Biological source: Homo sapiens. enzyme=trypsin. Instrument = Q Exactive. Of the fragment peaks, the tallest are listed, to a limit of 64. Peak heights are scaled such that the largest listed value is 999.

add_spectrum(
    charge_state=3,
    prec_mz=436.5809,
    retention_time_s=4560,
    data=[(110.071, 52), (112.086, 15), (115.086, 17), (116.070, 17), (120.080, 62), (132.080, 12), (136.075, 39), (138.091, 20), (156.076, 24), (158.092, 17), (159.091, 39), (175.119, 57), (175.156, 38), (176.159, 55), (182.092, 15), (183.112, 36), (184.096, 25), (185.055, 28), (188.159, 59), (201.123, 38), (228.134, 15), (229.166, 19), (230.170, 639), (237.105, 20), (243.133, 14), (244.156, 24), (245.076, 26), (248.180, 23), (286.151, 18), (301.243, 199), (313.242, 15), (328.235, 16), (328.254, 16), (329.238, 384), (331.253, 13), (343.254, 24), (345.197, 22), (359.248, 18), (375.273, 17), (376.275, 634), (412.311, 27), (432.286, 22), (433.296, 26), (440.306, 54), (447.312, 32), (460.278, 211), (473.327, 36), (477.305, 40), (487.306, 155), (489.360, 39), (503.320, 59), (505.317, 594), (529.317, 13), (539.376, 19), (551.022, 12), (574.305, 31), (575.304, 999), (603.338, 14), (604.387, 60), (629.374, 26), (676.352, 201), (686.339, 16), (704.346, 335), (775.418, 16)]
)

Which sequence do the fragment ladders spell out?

The neutral mass calculated from the precursor m/z 436.5809 and charge 3+ is 1306.721 Da.

y-ion ladder, read starting at the C-terminus, from H2O plus a proton (19.018):
y1 376.275: +357.257 = K(+229.16)
y2 505.317: +129.042 = E
y3 604.387: +99.070 = V
The gap from the last y ion to the whole peptide (MH+) is 703.34, which corresponds to residues left unassigned

b ladder, starting at 1.007 for a proton, read from the N-terminus:
b1 329.238: +328.231 = V with the terminal +229.16
b2 460.278: +131.040 = M
b3 575.304: +115.026 = D
b4 704.346: +129.042 = E
Last b -> MH+ - H2O (whole peptide): 585.37 = residues left unassigned

Spectrum assigned to [TMT6plex]-VMDEVEK[TMT6plex] (calc. 1306.721 Da).

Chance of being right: 99%
Annotated peaks: 230.170 whole tag, 244.156 y2-H2O++, 245.076 DE internal, 301.243 a1, 329.238 b1, 359.248 y1-NH3, 376.275 y1, 432.286 a2, 460.278 b2, 487.306 y2-H2O, 505.317 y2, 575.304 b3, 604.387 y3, 676.352 a4, 686.339 b4-H2O, 704.346 b4